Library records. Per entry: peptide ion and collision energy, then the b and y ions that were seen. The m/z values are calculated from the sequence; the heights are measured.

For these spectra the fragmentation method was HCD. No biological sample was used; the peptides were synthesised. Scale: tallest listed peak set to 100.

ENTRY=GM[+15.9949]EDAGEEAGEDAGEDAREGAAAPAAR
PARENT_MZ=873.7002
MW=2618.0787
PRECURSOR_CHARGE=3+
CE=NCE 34
m/z,intensità,assegnazione
175.119,19,y1
205.064,2,b2
334.107,12,b3
414.246,13,y4
449.134,3,b4
485.283,7,y5
520.171,6,b5
520.783,100,y11^2
556.320,6,y6
577.192,3,b6
578.297,13,y12^2
627.357,3,y7
642.818,3,y13^2
671.329,16,y14^2
684.379,11,y8
706.235,2,b7
706.847,94,y15^2
764.361,28,y16^2
813.421,9,y9
828.882,10,y17^2
835.277,2,b8
857.393,79,y18^2
892.912,74,y19^2
957.433,52,y20^2
1021.954,24,y21^2
1040.560,7,y11
1050.465,92,y22^2
1085.983,25,y23^2
1143.497,16,y24^2
//

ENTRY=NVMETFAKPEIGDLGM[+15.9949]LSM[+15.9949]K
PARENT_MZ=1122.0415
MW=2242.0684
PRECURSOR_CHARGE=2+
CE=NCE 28
m/z,intensità,assegnazione
214.119,17,b2
294.148,10,y2
345.159,14,b3
381.180,15,y3
474.202,21,b4
575.249,29,b5
698.321,18,y6
722.318,23,b6
793.355,45,b7
811.405,31,y7
885.444,11,y16^2
921.450,10,b8
983.454,28,y9
1260.629,11,b11
1322.633,100,y12
1432.678,31,b13
1521.765,13,y14
//

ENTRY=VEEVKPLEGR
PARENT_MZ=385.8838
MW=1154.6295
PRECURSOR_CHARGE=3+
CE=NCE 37
m/z,intensità,assegnazione
175.119,10,y1
229.118,8,b2
232.140,32,y2
237.637,1,y4^2
286.164,8,y5^2
341.692,2,b6^2
350.211,3,y6^2
358.161,1,b3
361.183,11,y3
399.745,1,y7^2
474.267,11,y4
528.788,1,y9^2
571.320,100,y5
682.377,2,b6
699.415,11,y6
798.483,4,y7
927.526,1,y8
//

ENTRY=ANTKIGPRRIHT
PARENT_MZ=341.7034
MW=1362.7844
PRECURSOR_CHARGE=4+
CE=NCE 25
m/z,intensità,assegnazione
120.066,8,y1
129.066,1,y2^2
186.087,8,b2
257.124,1,y2
317.195,3,y8^3
341.698,38,b7^2
341.709,38,y5^2
359.893,10,y9^3
390.235,3,y6^2
393.575,52,y10^3
415.230,2,b4
415.583,11,b11^3
418.746,32,y7^2
419.748,3,b8^2
431.590,62,y11^3
475.288,100,y8^2
539.336,79,y9^2
589.859,70,y10^2
//

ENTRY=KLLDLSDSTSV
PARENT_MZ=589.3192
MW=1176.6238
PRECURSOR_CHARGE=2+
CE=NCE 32
m/z,intensità,assegnazione
118.086,45,y1
205.118,100,y2
242.186,6,b2
306.166,3,y3
355.270,19,b3
436.740,4,b8^2
470.297,24,b4
583.381,25,b5
595.257,2,y6
670.413,14,b6
785.440,40,b7
872.472,24,b8
973.520,34,b9
1060.552,18,b10
//

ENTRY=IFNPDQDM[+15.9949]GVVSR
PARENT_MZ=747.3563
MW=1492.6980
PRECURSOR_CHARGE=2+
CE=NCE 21
m/z,intensità,assegnazione
175.119,2,y1
261.160,26,b2
262.151,9,y2
361.219,11,y3
375.203,42,b3
454.219,1,y8^2
460.288,1,y4
472.255,1,b4
511.732,1,y9^2
517.309,3,y5
560.259,66,y10^2
587.282,2,b5
617.280,100,y11^2
664.345,4,y6
690.814,11,y12^2
715.341,8,b6
779.372,7,y7
830.368,2,b7
907.430,5,y8
977.403,1,b8
1022.457,3,y9
1034.425,1,b9
1119.510,69,y10
1133.493,4,b10
1232.562,3,b11
1233.553,18,y11
1319.594,1,b12
1380.621,1,y12
//

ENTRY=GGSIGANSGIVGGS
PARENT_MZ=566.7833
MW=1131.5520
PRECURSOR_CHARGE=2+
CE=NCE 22
m/z,intensità,assegnazione
106.050,46,y1
115.050,4,b2
163.071,28,y2
202.082,100,b3
220.093,35,y3
315.166,34,b4
319.161,52,y4
372.188,11,b5
443.225,16,b6
576.299,16,y7
690.342,33,y8
818.400,25,y10
913.474,47,b11
931.484,14,y11
970.495,15,b12
1027.517,20,b13
//

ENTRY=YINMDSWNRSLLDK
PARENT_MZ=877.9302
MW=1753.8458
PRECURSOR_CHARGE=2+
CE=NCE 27
m/z,intensità,assegnazione
147.113,35,y1
262.140,51,y2
277.155,31,b2
375.224,34,y3
391.198,47,b3
488.308,6,y4
559.801,12,y9^2
575.340,8,y5
617.315,4,y10^2
634.280,4,b10^2
637.265,21,b5
682.835,11,y11^2
690.822,3,b11^2
739.856,100,y12^2
747.364,4,b12^2
796.398,21,y13^2
804.877,11,b13^2
845.484,13,y7
1031.563,13,y8
1118.595,51,y9
1180.520,10,b9
1233.622,36,y10
1267.552,7,b10
1364.663,18,y11
1380.636,26,b11
1478.706,38,y12
1493.721,37,b12
1591.790,3,y13
1608.748,34,b13
//